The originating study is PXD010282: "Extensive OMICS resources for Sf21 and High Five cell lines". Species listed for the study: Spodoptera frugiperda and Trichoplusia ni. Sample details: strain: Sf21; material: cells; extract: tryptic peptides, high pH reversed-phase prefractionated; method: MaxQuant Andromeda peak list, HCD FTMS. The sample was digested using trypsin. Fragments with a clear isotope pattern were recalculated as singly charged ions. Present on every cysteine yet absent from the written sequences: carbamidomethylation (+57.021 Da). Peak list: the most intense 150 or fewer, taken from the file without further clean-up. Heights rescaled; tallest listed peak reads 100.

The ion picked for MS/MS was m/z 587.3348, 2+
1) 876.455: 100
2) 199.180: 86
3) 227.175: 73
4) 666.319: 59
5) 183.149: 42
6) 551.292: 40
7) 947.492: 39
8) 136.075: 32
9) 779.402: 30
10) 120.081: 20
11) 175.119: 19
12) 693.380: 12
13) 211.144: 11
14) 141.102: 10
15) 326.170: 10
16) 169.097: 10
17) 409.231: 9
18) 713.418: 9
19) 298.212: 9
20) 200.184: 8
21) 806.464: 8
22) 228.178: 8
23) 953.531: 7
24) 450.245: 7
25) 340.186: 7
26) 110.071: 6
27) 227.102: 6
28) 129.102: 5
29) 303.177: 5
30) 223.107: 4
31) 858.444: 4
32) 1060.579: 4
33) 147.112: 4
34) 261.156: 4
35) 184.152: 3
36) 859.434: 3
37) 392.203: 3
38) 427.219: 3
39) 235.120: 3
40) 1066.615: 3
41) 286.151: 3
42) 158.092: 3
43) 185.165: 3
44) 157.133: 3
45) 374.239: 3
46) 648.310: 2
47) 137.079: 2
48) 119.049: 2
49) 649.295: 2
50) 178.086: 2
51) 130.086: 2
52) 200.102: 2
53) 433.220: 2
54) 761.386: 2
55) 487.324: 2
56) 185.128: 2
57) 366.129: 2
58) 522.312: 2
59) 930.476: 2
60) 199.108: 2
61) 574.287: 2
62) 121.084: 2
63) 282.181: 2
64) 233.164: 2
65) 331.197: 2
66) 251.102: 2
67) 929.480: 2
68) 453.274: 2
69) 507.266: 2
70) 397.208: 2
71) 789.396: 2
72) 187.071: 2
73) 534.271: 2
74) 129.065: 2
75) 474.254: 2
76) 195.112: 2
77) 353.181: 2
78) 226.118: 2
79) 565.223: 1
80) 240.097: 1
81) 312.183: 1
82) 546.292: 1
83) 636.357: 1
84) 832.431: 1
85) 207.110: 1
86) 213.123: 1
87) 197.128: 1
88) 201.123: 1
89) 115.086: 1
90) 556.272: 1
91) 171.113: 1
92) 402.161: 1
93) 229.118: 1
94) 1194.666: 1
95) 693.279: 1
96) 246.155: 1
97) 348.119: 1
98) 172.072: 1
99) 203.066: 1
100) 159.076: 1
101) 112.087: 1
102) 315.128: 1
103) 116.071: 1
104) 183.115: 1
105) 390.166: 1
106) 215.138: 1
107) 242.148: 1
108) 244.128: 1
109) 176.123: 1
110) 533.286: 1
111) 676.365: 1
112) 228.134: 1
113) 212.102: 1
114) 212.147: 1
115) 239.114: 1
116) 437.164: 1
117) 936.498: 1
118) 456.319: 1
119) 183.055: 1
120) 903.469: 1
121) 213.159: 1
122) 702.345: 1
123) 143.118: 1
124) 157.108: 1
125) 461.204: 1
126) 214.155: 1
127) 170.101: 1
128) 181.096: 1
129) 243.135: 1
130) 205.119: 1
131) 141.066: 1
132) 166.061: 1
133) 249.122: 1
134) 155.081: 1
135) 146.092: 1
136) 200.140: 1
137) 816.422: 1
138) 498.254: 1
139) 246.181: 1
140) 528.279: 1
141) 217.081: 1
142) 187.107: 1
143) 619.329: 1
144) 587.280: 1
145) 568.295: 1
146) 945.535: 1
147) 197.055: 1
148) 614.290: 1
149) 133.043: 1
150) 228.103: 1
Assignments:
175.12 → y1
246.16 → y2
303.18 → y3
450.25 → y4
551.29 → y5
666.32 → y6
779.40 → y7
876.46 → y8
947.49 → y9
474.25 → y9 2+
1060.58 → y10
227.18 → b2
298.21 → b3
157.11 → y1-H2O
158.09 → y1-NH3
286.15 → y3-NH3
433.22 → y4-NH3
533.29 → y5-H2O
534.27 → y5-NH3
648.31 → y6-H2O
649.30 → y6-NH3
761.39 → y7-H2O
858.44 → y8-H2O
859.43 → y8-NH3
929.48 → y9-H2O
199.18 → a2
129.07 → int GA
141.10 → int AP-CO
157.13 → int LA-CO
169.10 → int AP
183.15 → int PI-CO
185.13 → int LA
201.12 → int ID-CO
211.14 → int PI
217.08 → int DT
229.12 → int ID
249.12 → int TF
282.18 → int LAP
326.17 → int PID
397.21 → int APID
427.22 → int PIDT
574.29 → int PIDTF
112.09 → imm. R-NH3
120.08 → imm. F
121.08 → imm. F isotope
170.10 → int AP isotope
176.12 → y1 isotope
184.15 → int PI-CO isotope
200.18 → a2 isotope
212.15 → int PI isotope
228.18 → b2 isotope
930.48 → y9-H2O isotope
Suggested sequence: LLAPIDTFGAR
Posterior probability: 0.99
Also possible: none
Formula: C54H88N14O15; Mass error: -0.3 ppm; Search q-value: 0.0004; Neutral mass: 1172.655 Da; Order not shown by the fragments: none